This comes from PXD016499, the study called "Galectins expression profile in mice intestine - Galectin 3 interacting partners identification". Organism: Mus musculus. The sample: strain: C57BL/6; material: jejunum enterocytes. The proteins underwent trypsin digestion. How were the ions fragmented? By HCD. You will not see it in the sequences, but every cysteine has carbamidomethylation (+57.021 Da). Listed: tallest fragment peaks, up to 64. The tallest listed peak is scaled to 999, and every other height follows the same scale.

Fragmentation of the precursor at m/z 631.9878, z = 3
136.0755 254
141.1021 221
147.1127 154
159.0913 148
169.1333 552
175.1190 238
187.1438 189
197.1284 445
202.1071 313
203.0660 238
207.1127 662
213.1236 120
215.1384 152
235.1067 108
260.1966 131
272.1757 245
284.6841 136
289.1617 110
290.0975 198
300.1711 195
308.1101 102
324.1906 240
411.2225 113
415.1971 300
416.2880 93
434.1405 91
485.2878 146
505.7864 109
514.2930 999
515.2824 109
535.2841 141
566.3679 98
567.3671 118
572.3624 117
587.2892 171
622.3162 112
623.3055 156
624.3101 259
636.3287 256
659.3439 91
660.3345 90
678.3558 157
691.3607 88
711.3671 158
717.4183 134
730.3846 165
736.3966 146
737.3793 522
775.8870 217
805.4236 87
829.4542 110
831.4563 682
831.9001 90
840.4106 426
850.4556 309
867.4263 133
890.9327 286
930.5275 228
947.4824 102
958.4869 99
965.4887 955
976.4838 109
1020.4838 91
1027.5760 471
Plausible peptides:
1. LTEENGTWYLDQIRR, probability 0.90
Modified residues: none; Formula: C83H128N24O27; Calculated mass: 1892.9381 Da; Matched intensity: 19%; Bond coverage: 6 of 14; Observed mass: 1892.942 Da; Residues whose order the peaks leave open: N5-D11, Q12-R14
Annotation: 175.1190 is y1, 572.3624 is y4, 711.3671 is y11++, 775.8870 is y12++, 840.4106 is y13++, 890.9327 is y14++, 215.1384 is b2, 831.9001 is y13-NH3++, 197.1284 is b2-H2O, 187.1438 is a2, 136.0755 is imm(Y), 159.0913 is imm(W)
Probable second peptide in the scan: SFPVNSDVGVLK, 2+, precursor 631.34. Ions: 147.1127 is y1, 235.1067 is b2, 260.1966 is y2, 416.2880 is y4, 717.4183 is y7, 831.4563 is y8, 930.5275 is y9, 1027.5760 is y10